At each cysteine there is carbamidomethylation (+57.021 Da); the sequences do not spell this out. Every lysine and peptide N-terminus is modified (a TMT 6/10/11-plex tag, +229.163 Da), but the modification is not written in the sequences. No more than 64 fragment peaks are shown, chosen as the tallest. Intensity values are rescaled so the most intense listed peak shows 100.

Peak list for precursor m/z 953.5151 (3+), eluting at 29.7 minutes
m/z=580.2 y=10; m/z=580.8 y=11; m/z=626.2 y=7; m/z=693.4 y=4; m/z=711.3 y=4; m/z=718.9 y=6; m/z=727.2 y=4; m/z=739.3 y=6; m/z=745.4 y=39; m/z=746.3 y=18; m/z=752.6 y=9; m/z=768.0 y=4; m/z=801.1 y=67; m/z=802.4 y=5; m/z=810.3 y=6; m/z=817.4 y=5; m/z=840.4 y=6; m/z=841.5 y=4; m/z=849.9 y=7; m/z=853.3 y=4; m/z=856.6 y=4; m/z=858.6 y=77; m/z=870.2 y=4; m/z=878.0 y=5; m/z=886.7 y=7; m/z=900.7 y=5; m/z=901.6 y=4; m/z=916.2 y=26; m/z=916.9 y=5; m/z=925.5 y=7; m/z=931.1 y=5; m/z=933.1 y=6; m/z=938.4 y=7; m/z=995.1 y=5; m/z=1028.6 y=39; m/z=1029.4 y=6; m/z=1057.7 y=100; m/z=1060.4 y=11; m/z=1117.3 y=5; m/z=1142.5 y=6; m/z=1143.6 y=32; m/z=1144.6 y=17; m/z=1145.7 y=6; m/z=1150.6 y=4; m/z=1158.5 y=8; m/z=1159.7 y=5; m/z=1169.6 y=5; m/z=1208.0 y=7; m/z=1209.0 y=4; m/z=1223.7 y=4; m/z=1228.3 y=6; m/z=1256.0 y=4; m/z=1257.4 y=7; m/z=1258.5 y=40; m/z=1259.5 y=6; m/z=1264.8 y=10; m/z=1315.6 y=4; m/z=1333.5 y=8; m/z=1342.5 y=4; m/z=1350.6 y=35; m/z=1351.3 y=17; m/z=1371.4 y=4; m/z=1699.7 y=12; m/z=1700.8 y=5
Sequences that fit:
- TIVSDGKPQTDN(deam)DTGMISYK (weak)
- TIVSDGKPQ(deam)TDNDTGMISYK (very weak)
These differ only in where the modification sits.
Organism: Escherichia coli
What each peak is under the best match:
b7(2+): 580.8
y3: 626.2
y4: 739.3
b5: 745.4
b5 iso1: 746.3
b11(2+): 801.1
b6: 802.4
b12(2+): 858.6
b13(2+): 916.2
b15(2+): 995.1
y7: 1028.6
y7 iso1: 1029.4
y15(2+): 1057.7
b16(2+): 1060.4
b17(2+): 1117.3
y8: 1143.6
y8 iso1: 1144.6
y17(2+): 1158.5
y18(2+): 1208.0
y9: 1258.5
y9 iso1: 1259.5
y19(2+): 1264.8
y13: 1699.7
y13 iso1: 1700.8

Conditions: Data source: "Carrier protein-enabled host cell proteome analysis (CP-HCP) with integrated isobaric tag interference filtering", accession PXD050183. Sample from Escherichia coli. Sample details: strain: DH5-alpha; material: cell lysate digest; medium: LB broth. The digesting enzyme was trypsin. Spectra were acquired by CID fragmentation; the instrument was Orbitrap Fusion. The fragment scans are low resolution (about ±0.5 m/z).